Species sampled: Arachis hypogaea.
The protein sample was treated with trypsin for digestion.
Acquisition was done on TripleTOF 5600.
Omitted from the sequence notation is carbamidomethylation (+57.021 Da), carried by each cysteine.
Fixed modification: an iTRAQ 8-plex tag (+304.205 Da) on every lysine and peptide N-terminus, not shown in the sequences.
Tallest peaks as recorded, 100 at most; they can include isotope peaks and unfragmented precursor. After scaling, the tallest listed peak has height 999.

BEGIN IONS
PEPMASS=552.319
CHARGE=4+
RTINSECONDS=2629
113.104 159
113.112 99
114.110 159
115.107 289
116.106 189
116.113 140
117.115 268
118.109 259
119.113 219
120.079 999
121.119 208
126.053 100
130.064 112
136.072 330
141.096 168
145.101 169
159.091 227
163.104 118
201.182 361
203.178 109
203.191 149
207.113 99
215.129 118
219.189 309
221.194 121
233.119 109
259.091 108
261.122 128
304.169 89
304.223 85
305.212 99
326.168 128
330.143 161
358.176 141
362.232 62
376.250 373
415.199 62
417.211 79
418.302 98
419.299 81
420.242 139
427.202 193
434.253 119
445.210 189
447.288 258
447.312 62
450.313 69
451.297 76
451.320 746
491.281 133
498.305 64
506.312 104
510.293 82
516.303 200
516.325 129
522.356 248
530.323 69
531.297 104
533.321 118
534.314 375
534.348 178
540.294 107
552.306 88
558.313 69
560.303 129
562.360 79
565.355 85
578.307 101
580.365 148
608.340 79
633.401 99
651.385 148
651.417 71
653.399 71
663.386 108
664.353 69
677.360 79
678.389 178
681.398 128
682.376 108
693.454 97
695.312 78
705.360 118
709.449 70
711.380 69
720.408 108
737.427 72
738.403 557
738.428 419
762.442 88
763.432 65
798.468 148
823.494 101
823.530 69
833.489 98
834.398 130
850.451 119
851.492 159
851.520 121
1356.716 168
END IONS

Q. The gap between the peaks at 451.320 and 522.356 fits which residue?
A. Peak-to-peak difference 71.036; matches alanine (A), residue mass 71.037.

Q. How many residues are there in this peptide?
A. Residue count: 15.

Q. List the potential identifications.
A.
  AASFGIPPYSLFEAK - 0.99

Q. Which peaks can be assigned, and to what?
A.
113.104 reporter
113.112 reporter
114.110 reporter
115.107 reporter
116.106 reporter
116.113 reporter
117.115 reporter
118.109 reporter
119.113 reporter
121.119 reporter
305.212 tag ion
358.176 internal-PPY
376.250 b1
419.299 a2
445.210 internal-PPYS
447.288 b2
451.320 y1
491.281 y6-NH3++
516.303 b3-H2O
522.356 y2
534.314 b3
663.386 b4-H2O
678.389 y9++
681.398 b4
705.360 internal-PPYSLF
720.408 b5-H2O
738.403 b5
763.432 y11++
798.468 y4
833.489 b6-H2O
851.492 b6

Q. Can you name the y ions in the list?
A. y1, y2, y4, y9 and y11.